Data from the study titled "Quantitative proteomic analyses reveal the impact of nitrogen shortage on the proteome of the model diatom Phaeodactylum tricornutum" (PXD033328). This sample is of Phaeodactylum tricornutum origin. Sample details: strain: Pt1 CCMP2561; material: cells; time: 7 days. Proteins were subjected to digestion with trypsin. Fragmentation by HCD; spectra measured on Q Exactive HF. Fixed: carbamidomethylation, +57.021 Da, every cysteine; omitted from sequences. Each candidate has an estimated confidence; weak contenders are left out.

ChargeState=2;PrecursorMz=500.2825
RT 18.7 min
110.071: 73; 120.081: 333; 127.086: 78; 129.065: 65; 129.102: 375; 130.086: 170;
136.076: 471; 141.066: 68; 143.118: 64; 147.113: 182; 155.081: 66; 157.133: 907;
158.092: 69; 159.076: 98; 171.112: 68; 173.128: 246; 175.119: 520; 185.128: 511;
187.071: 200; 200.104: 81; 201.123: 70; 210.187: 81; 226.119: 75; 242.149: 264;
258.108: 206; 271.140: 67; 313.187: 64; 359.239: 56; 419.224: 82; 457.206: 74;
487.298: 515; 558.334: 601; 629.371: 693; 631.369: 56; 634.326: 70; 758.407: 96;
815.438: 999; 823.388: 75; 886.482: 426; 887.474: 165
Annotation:
- 175.119: y1+ +R
- 359.239: y3+ +IA
- 487.298: y5+ +GA
- 558.334: y6+ +A
- 629.371: y7+ +A
- 758.407: y8+ +E
- 815.438: y9+ +G
- 185.128: b2+ +LA
- 242.149: b3+ +G
- 158.092: y1-NH3+
- 157.133: a2+
- 129.065: int AG
- 159.076: int GE-CO
- 187.071: int GE
- 200.104: int AAG
- 258.108: int AGE
- 271.140: int AAGA
- 313.187: int AGAI
Best match: LAGEAAGAIAR
How sure: confident
Other candidates: none in contention
Molecular formula: C42H74N14O14; Theoretical neutral mass: 998.5509 Da; Share of listed intensity explained: 64%; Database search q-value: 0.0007; Protein: UTP-monosaccharide-1-phosphate uridylyltransferase (PTTT1_LOCUS34389, A0A8J9T0J6); Organism: Phaeodactylum tricornutum; Precursor neutral mass: 998.550 Da; Stretches of unproven order: L1-A2, G7-A8, I9-A10